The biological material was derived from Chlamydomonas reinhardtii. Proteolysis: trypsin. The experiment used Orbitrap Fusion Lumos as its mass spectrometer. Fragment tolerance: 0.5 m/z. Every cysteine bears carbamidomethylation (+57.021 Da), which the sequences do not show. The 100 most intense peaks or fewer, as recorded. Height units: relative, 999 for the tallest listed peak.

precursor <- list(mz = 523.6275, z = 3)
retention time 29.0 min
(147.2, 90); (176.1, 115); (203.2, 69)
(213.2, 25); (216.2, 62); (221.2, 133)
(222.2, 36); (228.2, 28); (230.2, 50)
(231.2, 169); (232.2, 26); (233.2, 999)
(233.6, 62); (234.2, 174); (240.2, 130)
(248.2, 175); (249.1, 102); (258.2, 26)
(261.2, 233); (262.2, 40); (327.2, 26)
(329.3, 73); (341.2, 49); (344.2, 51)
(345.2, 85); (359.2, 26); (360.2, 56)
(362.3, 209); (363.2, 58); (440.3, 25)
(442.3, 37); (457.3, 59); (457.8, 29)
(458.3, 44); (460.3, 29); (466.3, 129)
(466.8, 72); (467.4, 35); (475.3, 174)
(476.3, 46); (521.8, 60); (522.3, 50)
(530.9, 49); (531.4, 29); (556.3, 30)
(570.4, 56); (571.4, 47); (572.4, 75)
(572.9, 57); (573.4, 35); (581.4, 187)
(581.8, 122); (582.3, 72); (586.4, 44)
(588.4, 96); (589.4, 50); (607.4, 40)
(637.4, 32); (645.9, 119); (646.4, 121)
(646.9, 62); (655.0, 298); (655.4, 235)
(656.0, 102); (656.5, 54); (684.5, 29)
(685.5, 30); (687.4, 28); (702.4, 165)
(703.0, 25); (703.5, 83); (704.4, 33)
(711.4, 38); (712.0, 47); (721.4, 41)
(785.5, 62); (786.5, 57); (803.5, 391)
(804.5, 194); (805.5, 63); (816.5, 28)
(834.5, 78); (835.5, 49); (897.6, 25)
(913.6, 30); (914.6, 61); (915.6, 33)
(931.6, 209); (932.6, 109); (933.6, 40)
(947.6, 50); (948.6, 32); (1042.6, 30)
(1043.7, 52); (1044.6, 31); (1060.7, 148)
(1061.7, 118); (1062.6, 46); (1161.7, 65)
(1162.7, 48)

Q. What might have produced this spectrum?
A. FLFTEKTNLLNTK
Estimated confidence: 0.99

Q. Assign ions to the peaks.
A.
ion	m/z
y1 +K	147.2
y2 +T	248.2
y3 +N	362.3
y4 +L	475.3
y5 +L	588.4
y7 +TN	803.5
y8 +K	931.6
y8 2+	466.3
y9 +E	1060.7
y9 2+	530.9
y10 +T	1161.7
y10 2+	581.4
y11 2+ +F	655.0
b2 +FL	261.2
y2-H2O	230.2
y2-NH3	231.2
y3-H2O	344.2
y3-NH3	345.2
y5-H2O	570.4
y11-H2O 2+	645.9
a2	233.2
y6 or y12-H2O 2+	702.4
y3 M+1	363.2
y4 M+1	476.3
y5 M+1	589.4
y7 M+1	804.5
y8 M+1	932.6
y9 M+1	1061.7
y10 M+1	1162.7

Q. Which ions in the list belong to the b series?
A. b2.

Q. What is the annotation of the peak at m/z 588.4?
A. The ion y5 gives the peak at m/z 588.4; it corresponds to the last 5 residues (LLNTK), charge 1+.

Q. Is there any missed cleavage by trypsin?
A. Missed sites: 1, after K6.

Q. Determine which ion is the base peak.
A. Peak at m/z 233.2, assigned a2: the first 2 residues (FL), charge 1+, minus CO.